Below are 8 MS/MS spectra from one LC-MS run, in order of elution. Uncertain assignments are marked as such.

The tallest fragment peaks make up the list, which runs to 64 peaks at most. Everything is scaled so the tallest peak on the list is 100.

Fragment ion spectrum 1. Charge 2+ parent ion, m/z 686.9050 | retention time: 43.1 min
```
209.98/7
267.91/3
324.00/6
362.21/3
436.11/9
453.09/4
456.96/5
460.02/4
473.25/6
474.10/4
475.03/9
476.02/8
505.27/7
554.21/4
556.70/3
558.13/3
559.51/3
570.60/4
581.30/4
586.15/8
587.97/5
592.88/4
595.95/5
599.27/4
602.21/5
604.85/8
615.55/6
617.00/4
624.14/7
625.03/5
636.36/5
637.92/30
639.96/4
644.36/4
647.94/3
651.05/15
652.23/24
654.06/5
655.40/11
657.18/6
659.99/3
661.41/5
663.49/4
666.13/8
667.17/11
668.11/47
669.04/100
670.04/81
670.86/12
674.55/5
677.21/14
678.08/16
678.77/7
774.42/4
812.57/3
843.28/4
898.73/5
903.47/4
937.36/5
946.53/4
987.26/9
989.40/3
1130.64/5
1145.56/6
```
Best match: KVLEEVSILQSK
Match probability: 0.90
Precursor error: -1.4 ppm
Peaks accounted for: 362.21 [y3] | 475.03 [y4] | 774.42 [y7] | 903.47 [y8] | 1145.56 [y10] | 599.27 [b5] | 581.30 [b5-18] | 678.08 [prec-18^2]

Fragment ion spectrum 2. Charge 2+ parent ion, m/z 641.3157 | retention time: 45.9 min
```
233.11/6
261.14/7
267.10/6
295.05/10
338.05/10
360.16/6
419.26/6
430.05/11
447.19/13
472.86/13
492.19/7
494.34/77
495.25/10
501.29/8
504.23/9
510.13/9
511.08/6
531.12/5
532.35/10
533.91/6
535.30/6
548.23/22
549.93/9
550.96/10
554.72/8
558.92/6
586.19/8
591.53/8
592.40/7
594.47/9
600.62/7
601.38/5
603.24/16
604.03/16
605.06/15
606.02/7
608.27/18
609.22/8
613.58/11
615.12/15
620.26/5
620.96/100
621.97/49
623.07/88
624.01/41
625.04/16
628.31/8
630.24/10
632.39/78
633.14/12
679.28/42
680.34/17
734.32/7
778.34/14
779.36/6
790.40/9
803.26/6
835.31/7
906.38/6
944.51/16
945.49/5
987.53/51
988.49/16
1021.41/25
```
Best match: FLDQVMTSGQR
Match probability: 0.99
Precursor error: -1.1 ppm
Peaks accounted for: 360.16 [y3] | 447.19 [y4] | 548.23 [y5] | 679.28 [y6] | 778.34 [y7] | 906.38 [y8] | 1021.41 [y9] | 261.14 [b2] | 504.23 [b4] | 603.24 [b5] | 734.32 [b6] | 835.31 [b7] | 531.12 [y5-17] | 586.19 [b5-17] | 233.11 [a2] | 632.39 [prec-18^2] | 680.34 [y6 M+1] | 779.36 [y7 M+1]

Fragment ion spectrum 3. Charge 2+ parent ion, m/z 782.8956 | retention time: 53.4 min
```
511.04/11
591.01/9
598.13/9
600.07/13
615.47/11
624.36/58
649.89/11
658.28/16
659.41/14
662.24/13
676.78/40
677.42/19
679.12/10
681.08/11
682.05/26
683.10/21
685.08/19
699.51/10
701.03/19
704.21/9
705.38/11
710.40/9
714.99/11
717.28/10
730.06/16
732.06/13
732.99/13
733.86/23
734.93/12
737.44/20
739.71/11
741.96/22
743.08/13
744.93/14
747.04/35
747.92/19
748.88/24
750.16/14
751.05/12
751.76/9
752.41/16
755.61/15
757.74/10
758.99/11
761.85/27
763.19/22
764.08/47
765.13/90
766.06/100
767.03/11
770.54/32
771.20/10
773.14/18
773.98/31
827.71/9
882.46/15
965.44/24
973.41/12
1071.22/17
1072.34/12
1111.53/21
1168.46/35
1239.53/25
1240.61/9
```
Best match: VLLAGGGDGDYADTLK
Match probability: 0.90
Precursor error: -0.9 ppm
Peaks accounted for: 710.40 [y6] | 882.46 [y8] | 1111.53 [y11] | 1168.46 [y12] | 1239.53 [y13] | 676.78 [y14^2] | 773.98 [prec-18^2] | 1240.61 [y13 M+1]

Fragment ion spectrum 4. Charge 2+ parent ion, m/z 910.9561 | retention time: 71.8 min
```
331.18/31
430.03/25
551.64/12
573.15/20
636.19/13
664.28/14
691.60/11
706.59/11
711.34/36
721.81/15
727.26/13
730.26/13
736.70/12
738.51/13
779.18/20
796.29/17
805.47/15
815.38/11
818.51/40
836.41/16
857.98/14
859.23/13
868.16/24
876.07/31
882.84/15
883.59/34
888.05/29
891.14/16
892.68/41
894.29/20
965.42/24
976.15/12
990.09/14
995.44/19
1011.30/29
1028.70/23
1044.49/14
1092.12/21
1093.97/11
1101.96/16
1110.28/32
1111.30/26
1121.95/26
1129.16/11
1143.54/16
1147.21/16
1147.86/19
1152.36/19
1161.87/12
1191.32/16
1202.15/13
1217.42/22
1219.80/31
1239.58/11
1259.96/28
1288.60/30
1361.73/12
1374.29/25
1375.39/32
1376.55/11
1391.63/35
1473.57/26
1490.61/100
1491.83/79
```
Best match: ANFLSADDFEPALVPSK
Match probability: 0.99
Precursor error: -0.9 ppm
Peaks accounted for: 331.18 [y3] | 430.03 [y4] | 711.34 [y7] | 551.64 [y10^2] | 1217.42 [y11] | 1288.60 [y12] | 1375.39 [y13] | 818.51 [y15^2] | 1110.28 [b10] | 1391.63 [b13] | 1490.61 [b14] | 1473.57 [b14-17] | 1111.30 [b10 M+1] | 1376.55 [y13 M+1]

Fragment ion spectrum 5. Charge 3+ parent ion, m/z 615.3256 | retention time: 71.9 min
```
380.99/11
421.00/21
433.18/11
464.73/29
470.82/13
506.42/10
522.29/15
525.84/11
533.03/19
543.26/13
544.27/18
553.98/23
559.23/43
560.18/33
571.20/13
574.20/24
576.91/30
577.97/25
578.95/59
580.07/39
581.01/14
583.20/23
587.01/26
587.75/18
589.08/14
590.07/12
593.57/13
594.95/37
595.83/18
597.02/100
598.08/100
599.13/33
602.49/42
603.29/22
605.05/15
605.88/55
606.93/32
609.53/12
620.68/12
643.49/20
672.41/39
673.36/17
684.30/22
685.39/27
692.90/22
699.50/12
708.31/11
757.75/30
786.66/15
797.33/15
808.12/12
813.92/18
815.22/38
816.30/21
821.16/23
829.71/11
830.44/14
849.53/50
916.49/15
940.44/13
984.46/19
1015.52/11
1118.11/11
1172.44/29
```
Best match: TLAETNANLDEIVELAK
Match probability: 0.90
Precursor error: -1.4 ppm
Peaks accounted for: 559.23 [y5] | 672.41 [y6] | 916.49 [y8] | 464.73 [b9^2] | 522.29 [b10^2] | 1172.44 [b11] | 587.01 [b11^2] | 643.49 [b12^2] | 692.90 [b13^2] | 757.75 [b14^2] | 813.92 [b15^2] | 849.53 [b16^2] | 815.22 [b8 or y15^2] | 609.53 [prec-18^3] | 673.36 [y6 M+1]

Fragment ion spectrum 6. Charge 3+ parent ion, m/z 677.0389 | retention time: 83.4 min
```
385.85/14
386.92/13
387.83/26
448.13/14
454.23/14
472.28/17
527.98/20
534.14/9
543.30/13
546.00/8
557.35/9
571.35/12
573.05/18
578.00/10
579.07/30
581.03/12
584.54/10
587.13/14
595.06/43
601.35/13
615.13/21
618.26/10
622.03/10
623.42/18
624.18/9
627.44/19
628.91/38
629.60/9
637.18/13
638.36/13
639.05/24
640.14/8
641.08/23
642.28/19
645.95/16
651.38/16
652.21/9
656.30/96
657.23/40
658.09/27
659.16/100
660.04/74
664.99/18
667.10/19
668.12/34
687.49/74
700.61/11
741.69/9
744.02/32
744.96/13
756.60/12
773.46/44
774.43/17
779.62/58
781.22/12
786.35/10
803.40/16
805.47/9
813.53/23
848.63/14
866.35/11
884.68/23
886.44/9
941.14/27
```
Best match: AVDSVALPIYQVVPELGMK
Match probability: 0.90
Precursor error: -0.8 ppm
Peaks accounted for: 448.13 [y4] | 773.46 [y7] | 639.05 [y11^2] | 687.49 [y12^2] | 744.02 [y13^2] | 779.62 [y14^2] | 472.28 [b5] | 543.30 [b6] | 656.30 [b7] | 866.35 [b9] | 579.07 [b11^2] | 628.91 [b12^2] | 454.23 [b5-18] | 657.23 [b7 M+1] | 774.43 [y7 M+1]

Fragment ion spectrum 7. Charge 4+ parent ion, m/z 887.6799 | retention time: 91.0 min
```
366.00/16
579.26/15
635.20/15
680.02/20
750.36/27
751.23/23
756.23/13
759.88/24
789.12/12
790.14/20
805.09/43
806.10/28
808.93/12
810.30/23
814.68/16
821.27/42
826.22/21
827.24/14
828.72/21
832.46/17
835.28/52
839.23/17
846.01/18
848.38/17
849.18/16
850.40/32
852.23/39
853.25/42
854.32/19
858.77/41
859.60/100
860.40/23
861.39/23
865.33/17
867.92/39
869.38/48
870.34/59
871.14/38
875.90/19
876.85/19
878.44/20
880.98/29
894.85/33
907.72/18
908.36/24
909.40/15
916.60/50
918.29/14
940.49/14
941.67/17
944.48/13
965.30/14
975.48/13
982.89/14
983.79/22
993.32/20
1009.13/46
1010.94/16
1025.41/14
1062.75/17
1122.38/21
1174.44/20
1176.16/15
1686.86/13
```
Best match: AASAIESFALEQLEANAAPPEVSELTSADVMEEK
Match probability: 0.90
Precursor error: -0.5 ppm
Peaks accounted for: 635.20 [y5] | 750.36 [y6] | 821.27 [y7] | 908.36 [y8] | 1122.38 [y10] | 832.46 [y15^2] | 880.98 [y16^2] | 916.60 [y17^2] | 1009.13 [y19^2] | 848.38 [b9] | 858.77 [b17^2] | 894.85 [b18^2] | 909.40 [y8 M+1]

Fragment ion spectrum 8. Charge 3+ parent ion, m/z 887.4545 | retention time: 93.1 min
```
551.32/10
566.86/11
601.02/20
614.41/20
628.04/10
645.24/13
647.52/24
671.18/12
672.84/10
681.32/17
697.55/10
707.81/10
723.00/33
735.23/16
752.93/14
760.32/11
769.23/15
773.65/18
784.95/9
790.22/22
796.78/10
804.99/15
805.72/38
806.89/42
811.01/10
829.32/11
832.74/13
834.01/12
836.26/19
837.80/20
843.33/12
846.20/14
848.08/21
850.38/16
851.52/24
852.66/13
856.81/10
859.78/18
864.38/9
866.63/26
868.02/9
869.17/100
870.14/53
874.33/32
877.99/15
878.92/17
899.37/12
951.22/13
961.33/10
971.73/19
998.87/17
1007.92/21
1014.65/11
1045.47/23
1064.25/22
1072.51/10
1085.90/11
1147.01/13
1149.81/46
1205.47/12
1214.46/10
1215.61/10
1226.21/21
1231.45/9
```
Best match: IVMDGSPETPLEYIQVQIANVESK
Match probability: 0.60
Peaks accounted for: 647.52 [y6] | 760.32 [y7] | 829.32 [b8] | 773.65 [b14^2] | 951.22 [b17^2] | 1149.81 [b21^2]

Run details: Digestion was done with trypsin. Fragmentation mode: CID. Fragment tolerance: 0.5 m/z.